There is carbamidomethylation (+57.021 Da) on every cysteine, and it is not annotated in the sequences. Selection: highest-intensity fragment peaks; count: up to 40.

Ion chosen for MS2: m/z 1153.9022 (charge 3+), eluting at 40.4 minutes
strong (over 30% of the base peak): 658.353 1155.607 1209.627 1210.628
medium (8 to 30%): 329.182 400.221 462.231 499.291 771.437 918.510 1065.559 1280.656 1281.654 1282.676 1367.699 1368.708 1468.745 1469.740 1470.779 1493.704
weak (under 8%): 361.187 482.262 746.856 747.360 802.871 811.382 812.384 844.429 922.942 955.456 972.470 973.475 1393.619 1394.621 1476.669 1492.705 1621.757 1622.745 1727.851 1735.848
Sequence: TNLAVNTEEGSYNVELGSLTSAGSFFIPVTADR (confident, 99%)
PTMs: none | Theoretical neutral mass: 3458.6842 Da | Matched intensity: 73% | Cleavages seen: 17 of 32 | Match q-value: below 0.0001 | Taxon: Myxococcus xanthus | Residues whose order the peaks leave open: T1-L3, N6-E9, G10-N13, L16-L19, G23-S24, P28-V29, A31-R33
What each peak is: 329.182: b3, 361.187: y3, 400.221: b4, 462.231: y4, 482.262: b5-NH3, 499.291: b5, 658.353: y6, 771.437: y7, 918.510: y8, 972.470: b9, 973.475: b9 M+1, 1065.559: y9, 1209.627: y11, 1210.628: y11 M+1, 1280.656: y12, 1281.654: y12 M+1, 1367.699: y13, 1393.619: b13, 1394.621: b13 M+1, 1468.745: y14, 1469.740: y14 M+1, 1492.705: b14, 1493.704: b14 M+1, 1621.757: b15

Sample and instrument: The material is from Myxococcus xanthus DK 1622. Experimental condition: strain: DK1622 background; material: cells. The sample was digested using trypsin. MS/MS on Orbitrap Exploris 480, fragmentation by HCD.